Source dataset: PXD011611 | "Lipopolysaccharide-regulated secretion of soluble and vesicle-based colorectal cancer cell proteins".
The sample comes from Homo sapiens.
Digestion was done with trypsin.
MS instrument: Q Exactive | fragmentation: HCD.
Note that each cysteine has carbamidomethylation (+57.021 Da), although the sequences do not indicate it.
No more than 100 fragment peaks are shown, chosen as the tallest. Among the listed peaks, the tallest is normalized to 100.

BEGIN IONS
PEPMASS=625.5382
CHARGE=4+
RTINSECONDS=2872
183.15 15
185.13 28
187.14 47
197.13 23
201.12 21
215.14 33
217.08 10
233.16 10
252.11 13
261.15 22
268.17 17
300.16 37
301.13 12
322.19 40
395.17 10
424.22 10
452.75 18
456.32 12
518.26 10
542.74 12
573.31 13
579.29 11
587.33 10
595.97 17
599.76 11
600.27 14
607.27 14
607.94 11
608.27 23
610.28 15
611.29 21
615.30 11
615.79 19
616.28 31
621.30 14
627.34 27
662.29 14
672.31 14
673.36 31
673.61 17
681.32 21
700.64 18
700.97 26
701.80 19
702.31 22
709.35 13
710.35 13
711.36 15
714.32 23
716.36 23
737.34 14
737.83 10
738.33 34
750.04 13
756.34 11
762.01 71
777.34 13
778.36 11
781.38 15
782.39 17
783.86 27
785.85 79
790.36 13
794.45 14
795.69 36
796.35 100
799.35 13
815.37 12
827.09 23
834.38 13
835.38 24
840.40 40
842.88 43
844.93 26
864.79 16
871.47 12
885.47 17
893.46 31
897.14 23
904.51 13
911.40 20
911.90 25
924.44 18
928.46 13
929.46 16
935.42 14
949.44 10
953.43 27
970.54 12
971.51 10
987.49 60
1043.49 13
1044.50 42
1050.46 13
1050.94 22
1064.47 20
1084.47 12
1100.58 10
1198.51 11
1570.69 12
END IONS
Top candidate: LTALDYHNPAGFNCKDETEFR with an M+1 precursor 0.75
Measured neutral mass: 2498.124 Da (M+1 peak)
Peaks accounted for: a2+ (187.14), b2-H2O+ (197.13), b2+ (215.14), b3-H2O+ (268.17), int. ALD (300.16), y2+ (322.19), y8++ (542.74), y9++ (599.76), y9++ 13C (600.27), y15+++ (607.94), y15+++ 13C (608.27), y16+++ (662.29), y5+ (681.32), y17+++ (700.64), y17+++ 13C (700.97), y11++ (701.80), y11++ 13C (702.31), y12++ (737.34), y18+++ (738.33), y19+++ (762.01), y13-NH3++ (777.34), y13++ (785.85), y20+++ (795.69), y6+ (796.35), y14++ (842.88), y15++ (911.40), y15++ 13C (911.90), y7+ (924.44), b8+ (928.46), y17++ (1050.46), y8+ (1084.47), y9+ (1198.51), y13+ (1570.69)